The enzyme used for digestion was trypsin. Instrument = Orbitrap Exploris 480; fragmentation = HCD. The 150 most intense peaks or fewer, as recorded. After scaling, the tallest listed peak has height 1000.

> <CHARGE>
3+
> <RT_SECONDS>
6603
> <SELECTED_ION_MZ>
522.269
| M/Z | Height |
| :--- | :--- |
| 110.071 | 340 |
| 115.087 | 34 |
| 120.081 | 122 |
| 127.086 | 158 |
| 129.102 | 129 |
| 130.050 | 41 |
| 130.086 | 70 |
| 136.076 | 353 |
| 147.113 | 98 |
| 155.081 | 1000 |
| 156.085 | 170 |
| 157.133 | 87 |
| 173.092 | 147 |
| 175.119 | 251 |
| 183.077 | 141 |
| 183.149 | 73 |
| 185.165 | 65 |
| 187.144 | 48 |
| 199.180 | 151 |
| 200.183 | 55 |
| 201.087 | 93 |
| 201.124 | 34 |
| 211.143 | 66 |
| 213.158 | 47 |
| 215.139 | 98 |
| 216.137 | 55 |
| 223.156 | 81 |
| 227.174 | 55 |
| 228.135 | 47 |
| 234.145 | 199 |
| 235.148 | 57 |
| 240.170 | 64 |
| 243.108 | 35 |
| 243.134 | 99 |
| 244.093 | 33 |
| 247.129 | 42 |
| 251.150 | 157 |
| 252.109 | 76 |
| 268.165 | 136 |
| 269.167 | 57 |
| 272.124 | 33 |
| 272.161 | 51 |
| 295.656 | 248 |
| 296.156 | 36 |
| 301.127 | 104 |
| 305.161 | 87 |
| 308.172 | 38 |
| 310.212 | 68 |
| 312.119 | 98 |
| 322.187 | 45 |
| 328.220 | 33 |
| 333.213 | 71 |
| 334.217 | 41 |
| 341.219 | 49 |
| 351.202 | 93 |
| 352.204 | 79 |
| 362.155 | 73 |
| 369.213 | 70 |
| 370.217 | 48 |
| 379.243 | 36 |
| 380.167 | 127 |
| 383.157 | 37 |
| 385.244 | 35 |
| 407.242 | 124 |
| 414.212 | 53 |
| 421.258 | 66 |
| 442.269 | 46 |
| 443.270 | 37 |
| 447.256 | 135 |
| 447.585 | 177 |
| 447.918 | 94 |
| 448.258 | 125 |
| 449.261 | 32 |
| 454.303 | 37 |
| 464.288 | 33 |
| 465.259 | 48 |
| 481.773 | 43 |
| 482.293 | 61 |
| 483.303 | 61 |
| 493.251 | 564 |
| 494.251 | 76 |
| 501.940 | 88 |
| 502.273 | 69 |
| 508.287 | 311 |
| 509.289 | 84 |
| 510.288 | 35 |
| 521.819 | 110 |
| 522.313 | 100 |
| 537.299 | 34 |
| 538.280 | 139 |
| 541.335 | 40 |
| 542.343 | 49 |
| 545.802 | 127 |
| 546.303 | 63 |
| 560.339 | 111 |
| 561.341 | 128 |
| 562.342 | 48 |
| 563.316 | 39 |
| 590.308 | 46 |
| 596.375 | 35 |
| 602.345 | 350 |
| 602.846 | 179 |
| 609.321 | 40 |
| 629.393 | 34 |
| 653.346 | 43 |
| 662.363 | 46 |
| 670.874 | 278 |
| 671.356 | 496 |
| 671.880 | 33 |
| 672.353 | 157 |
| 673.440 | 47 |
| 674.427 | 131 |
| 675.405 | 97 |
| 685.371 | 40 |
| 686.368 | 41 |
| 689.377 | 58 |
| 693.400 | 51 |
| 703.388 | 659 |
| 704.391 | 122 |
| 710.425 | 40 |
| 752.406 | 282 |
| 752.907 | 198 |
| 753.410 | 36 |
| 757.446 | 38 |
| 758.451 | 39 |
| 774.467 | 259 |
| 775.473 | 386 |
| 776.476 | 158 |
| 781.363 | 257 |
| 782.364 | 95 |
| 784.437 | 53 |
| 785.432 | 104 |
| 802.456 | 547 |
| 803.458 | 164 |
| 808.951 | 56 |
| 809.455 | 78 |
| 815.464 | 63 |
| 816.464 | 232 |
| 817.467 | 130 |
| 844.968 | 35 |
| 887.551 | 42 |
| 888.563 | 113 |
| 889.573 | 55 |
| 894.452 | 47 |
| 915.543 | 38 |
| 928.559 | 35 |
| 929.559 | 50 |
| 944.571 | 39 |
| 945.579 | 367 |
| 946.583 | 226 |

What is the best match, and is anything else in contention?
HLGVMAGDIYSVFR, secure

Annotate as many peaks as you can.
110.071 (immonium H), 120.081 (immonium F), 136.076 (immonium Y), 175.119 (y1), 223.156 (a2), 244.093 (internal AGD), 251.150 (b2), 305.161 (b6++), 308.172 (b3), 322.187 (y2), 379.243 (a4), 407.242 (b4), 421.258 (y3), 508.287 (y4), 509.289 (y4 isotope), 510.288 (a5), 538.280 (b5), 609.321 (b6), 653.346 (y5-H2O), 671.356 (y5), 672.353 (y5 isotope), 781.363 (b8), 782.364 (b8 isotope), 784.437 (y6), 894.452 (b9)

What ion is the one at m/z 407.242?
It is b4 at m/z 407.242: the first 4 residues (HLGV), charge 1+.

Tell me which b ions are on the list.
b2, b3, b4, b5, b6, b8 and b9.

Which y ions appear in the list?
y1, y2, y3, y4, y5 and y6.